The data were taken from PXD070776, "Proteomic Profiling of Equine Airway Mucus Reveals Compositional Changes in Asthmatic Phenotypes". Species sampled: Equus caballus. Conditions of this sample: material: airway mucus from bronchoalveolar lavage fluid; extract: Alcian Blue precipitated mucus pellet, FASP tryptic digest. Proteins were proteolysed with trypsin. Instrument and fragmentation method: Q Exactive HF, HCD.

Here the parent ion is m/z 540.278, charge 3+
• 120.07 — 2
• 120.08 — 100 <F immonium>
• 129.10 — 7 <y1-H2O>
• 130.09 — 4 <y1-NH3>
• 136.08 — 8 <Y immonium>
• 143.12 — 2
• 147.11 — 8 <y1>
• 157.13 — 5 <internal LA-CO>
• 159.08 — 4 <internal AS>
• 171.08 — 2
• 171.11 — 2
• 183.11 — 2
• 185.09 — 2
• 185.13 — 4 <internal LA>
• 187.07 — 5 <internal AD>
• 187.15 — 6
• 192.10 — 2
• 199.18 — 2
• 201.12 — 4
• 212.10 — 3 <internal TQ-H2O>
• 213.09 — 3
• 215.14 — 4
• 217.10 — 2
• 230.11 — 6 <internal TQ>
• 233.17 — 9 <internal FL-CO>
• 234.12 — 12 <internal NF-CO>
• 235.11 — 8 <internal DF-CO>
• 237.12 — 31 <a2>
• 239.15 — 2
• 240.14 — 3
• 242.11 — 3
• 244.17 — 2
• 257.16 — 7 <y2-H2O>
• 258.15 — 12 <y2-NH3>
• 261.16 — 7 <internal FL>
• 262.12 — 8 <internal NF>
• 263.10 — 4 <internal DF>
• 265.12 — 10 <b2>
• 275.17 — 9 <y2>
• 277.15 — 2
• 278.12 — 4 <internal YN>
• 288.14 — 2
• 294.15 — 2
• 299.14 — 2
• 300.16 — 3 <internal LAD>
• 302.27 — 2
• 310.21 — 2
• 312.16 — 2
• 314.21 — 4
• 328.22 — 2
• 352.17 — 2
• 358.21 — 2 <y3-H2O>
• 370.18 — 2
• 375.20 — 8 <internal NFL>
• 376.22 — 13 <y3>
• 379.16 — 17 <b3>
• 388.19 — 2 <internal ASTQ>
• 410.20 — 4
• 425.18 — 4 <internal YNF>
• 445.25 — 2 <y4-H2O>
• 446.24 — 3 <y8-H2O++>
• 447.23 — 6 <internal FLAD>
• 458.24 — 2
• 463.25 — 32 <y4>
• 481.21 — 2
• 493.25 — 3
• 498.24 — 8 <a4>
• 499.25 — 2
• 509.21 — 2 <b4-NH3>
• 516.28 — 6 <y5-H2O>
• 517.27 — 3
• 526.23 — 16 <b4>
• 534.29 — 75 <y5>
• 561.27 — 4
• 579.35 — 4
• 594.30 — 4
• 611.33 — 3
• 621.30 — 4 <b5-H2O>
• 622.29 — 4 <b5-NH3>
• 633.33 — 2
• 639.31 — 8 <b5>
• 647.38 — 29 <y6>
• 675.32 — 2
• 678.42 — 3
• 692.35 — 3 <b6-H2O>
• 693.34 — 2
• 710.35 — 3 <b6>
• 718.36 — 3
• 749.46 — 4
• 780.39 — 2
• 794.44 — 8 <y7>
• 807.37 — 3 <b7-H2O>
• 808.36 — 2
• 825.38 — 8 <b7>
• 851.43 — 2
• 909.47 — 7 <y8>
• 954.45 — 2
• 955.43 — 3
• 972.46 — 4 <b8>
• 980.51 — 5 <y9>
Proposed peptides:
#1 TYNFLADFLASTQK	confident, 99%
Mods: none | Chemical formula: C75H111N17O23 | Theoretical neutral mass: 1617.8039 Da | Observed mass: 1617.812 Da | Stretches of unproven order: T1-Y2